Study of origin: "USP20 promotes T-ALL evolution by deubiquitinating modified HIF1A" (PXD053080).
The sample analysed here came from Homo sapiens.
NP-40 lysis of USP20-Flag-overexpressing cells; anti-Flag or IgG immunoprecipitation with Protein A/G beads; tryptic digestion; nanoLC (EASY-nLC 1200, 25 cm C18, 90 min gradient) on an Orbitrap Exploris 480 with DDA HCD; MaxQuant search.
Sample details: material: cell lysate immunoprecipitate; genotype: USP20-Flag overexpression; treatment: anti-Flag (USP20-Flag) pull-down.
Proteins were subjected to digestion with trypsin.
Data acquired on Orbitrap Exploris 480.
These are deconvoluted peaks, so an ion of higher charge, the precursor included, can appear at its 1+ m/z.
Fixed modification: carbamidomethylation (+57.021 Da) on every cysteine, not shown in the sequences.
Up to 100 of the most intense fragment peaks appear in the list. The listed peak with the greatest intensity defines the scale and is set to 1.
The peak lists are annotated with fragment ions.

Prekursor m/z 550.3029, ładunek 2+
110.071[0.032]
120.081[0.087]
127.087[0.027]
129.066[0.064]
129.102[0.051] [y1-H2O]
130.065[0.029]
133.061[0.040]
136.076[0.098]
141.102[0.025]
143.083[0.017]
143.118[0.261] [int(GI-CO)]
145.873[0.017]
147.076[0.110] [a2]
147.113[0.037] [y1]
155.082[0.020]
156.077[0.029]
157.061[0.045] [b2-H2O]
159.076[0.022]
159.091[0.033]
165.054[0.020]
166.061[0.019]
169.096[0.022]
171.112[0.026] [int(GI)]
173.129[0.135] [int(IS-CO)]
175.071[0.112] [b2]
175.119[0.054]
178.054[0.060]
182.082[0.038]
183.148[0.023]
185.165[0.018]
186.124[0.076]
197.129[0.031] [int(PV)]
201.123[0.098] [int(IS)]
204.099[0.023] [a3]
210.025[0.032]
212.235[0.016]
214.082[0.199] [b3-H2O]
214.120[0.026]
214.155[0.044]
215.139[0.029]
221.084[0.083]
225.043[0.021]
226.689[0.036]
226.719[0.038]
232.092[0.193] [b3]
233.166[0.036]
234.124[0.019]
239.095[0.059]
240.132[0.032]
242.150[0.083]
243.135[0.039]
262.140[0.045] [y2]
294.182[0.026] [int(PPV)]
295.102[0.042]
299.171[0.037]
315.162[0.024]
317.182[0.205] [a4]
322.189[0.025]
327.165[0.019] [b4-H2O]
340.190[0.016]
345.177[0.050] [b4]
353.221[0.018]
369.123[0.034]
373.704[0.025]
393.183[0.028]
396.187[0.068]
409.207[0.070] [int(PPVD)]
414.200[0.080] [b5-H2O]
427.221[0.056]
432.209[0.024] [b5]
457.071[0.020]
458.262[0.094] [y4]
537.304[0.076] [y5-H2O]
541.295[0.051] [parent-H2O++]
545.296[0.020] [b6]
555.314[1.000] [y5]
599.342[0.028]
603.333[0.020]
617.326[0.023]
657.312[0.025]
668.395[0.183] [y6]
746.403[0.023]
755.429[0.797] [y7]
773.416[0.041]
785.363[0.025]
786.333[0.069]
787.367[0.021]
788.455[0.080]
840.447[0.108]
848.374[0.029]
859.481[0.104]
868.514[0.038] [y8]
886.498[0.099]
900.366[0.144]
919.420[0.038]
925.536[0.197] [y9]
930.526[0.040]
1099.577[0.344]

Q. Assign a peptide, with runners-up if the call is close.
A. SSGISLPPVDK - very strong

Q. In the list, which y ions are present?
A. y1, y2, y4, y5, y6, y7, y8 and y9.